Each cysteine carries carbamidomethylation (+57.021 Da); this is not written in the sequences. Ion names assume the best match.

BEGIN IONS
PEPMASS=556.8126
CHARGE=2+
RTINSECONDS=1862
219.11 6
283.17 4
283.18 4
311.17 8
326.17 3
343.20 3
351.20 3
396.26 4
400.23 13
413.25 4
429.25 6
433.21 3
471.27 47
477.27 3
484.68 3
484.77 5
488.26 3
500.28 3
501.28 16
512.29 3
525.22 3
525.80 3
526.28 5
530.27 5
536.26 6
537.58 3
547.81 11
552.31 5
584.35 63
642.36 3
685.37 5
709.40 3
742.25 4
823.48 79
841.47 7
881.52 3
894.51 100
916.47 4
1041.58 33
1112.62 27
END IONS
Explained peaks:
y3	343.20
y4	400.23
y5	471.27
y6	584.35
y9	823.48
y10	894.51
y11	1041.58
b2	219.11
b7	642.36
y11-H2O++	512.29
precursor-H2O++	547.81
precursor	1112.62
internal AGT(-h2o)V	311.17
Possible peptides: {"AFAGT(-h2o)VIAGAPR": "highly likely"}
Mods: dehydration on T5
Bonds covered: 7 of 11
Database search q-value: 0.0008
Neutral mass: 1111.611 Da

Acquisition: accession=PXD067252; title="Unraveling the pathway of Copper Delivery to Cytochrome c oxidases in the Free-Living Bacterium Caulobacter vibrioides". Taxonomy: Caulobacter vibrioides NA1000. Experimental condition: strain: NA1000; material: whole cells. Peptides were generated by digestion with trypsin. Instrument: timsTOF Pro.